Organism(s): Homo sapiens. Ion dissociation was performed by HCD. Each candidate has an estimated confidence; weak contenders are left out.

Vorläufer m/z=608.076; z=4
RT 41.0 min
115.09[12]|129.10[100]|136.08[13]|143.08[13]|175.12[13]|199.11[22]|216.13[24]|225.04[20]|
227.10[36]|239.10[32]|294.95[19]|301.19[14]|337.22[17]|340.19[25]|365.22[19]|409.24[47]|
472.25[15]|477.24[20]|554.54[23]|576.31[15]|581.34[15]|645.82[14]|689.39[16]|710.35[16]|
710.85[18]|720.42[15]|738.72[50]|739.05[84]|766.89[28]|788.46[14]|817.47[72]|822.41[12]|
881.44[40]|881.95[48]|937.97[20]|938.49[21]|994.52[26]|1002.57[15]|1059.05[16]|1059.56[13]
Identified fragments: {"645.82": "y10^2+", "710.35": "y11^2+ +E", "766.89": "y12^2+ +L", "881.44": "y14^2+ +TQ", "937.97": "y15^2+ +I", "994.52": "y16^2+ +L", "1059.05": "y17^2+ +E", "738.72": "y18^3+ +P", "216.13": "b2 +SK", "129.10": "y1-H2O", "822.41": "y13-NH3^2+", "199.11": "b2-NH3", "340.19": "internal-PEL", "710.85": "y11^2+ isotope", "739.05": "y18^3+ isotope", "881.95": "y14^2+ isotope"}
Sequence: SKPELITQLEQGKETWREEK
Conf.: probable, 90%
Modifications: none
Formula: C106H173N29O36
Calculated monoisotopic mass: 2428.2598 Da
Share of listed intensity explained: 52%
Source protein: Zinc finger protein 133 (ZNF133, P52736)
Protein's organism: Homo sapiens
Order taken from the database: S1-K2, T7-Q8, Q11-K20